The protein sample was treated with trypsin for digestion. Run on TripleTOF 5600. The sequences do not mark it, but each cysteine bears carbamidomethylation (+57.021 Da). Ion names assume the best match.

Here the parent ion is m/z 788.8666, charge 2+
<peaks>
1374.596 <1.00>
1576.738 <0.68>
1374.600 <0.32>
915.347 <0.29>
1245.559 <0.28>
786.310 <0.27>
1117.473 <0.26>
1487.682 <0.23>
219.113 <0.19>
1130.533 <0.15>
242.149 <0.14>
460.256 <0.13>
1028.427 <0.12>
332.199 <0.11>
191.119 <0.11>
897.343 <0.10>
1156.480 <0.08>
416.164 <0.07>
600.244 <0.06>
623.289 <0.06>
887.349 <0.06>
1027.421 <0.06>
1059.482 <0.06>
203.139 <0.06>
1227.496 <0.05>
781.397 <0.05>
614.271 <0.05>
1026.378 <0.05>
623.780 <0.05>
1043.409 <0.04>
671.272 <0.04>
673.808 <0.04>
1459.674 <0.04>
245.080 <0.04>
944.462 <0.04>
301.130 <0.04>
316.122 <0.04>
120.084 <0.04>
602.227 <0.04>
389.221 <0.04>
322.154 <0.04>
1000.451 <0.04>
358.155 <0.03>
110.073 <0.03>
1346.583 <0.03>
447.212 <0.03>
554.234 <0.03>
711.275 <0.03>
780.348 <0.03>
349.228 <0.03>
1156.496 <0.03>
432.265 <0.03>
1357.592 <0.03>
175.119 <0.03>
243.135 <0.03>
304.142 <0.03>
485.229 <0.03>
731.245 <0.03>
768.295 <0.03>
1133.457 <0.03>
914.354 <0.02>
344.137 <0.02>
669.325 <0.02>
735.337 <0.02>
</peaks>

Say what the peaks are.
y2 = 203.139 | y4 = 447.212 | y10 = 1117.473 | b2 = 219.113 | b3 = 332.199 | b4 = 460.256 | b7 = 781.397 | b8 = 944.462 | b9 = 1059.482 | b10 = 1130.533 | b11 = 1245.559 | b11++ = 623.289 | b12 = 1374.596 | b13 = 1487.682 | b11-H2O++ = 614.271 | b12-NH3 = 1357.592 | b13-H2O++ = 735.337 | a2 = 191.119 | p-NH3++ = 780.348 | p = 1576.738 | int. LQ = 242.149 | int. EI = 243.135 | int. HY = 301.130 | int. FLQ = 389.221 | int. PSHYD = 600.244 | immonium H = 110.073 | immonium F = 120.084

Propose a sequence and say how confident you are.
1) AFLQPSHYDADEIA, probability 99%

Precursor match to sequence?
With a calculated m/z of 788.8675, the error comes to -1.2 ppm.

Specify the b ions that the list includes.
b2, b3, b4, b7, b8, b9, b10, b11, b12 and b13.

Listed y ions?
y2, y4 and y10.